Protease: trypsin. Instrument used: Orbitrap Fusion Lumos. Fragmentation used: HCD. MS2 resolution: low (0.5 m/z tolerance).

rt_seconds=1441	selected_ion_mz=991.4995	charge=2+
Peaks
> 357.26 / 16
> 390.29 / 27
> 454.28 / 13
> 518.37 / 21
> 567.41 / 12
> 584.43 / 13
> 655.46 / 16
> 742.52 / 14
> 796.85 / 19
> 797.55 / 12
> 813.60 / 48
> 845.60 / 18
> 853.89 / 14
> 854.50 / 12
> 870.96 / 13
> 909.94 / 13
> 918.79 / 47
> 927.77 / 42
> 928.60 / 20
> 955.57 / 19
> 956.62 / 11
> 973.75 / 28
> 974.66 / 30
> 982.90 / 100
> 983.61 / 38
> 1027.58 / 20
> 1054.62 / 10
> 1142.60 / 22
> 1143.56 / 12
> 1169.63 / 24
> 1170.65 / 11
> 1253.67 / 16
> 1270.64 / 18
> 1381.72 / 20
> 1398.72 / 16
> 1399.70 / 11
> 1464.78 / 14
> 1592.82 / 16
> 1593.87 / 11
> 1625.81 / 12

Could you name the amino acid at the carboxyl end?
Lysine (K)

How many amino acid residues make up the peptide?
Number of residues: 17.

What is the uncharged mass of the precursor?
It comes to 1980.984 Da, via (m/z − 1.00728) × 2.

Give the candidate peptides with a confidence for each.
KLDNLQQDVDASHKNEK, very strong, 99%

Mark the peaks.
y3 (390.29); y4 (518.37); y5 (655.46); y6 (742.52); y9 (1027.58); y10 (1142.60); y11 (1270.64); y12 (1398.72); y14 (1625.81); y15(2+) (870.96); y16(2+) (927.77); b3 (357.26); b5 (584.43); b8 (955.57); b9 (1054.62); b10 (1169.63); b13 (1464.78); b14 (1592.82); y11-17 (1253.67); y12-17 (1381.72); b4-17 (454.28); b5-17 (567.41); y7 or y14(2+) (813.60); b16(2+) or y16-18(2+) (918.79); parent-18(2+) (982.90); b8 M+1 (956.62); y10 M+1 (1143.56); b10 M+1 (1170.65); y12 M+1 (1399.70); b14 M+1 (1593.87)

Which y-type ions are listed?
y3, y4, y5, y6, y9, y10, y11, y12, y14, y15 and y16.

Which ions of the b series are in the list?
b3, b5, b8, b9, b10, b13 and b14.